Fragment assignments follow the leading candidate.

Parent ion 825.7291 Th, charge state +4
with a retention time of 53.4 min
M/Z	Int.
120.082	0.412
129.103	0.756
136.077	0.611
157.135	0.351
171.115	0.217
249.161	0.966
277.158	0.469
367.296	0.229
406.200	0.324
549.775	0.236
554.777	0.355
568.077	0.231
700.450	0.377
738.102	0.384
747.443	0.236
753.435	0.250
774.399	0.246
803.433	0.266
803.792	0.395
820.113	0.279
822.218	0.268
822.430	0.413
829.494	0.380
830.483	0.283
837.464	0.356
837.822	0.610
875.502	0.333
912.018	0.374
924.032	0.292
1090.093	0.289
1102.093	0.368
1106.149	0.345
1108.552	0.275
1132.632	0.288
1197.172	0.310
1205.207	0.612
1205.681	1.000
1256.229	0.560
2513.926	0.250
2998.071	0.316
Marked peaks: 700.450 [y7], 829.494 [y8 +E], 1106.149 [y22^2], 1205.207 [y24^2 +PT], 803.792 [y24^3], 837.464 [y25^3 +T], 277.158 [b2 +YI], 406.200 [b3 +E], 129.103 [y1-H2O], 249.161 [a2], 136.077 [immonium Y]
Best candidate: YIEVTAITPTPLGEGKTTTTLGLIEGLAVRGK
ID confidence: uncertain, 60%
Neutral mass: 3298.887 Da

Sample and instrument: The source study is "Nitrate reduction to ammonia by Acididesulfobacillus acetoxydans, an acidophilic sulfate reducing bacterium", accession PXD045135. The sample was taken from Acididesulfobacillus acetoxydans. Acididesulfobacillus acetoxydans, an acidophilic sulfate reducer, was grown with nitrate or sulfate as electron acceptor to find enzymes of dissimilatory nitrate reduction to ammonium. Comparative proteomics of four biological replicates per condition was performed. Sample details: strain: DSM 29876; material: cells; medium: anoxic basal medium with glycerol and yeast extract; time: mid-exponential phase; treatment: sulfate as electron acceptor (20 mM sulfate). Digestion: trypsin. The fragmentation method was HCD, and the measurements were made on Orbitrap Exploris 480.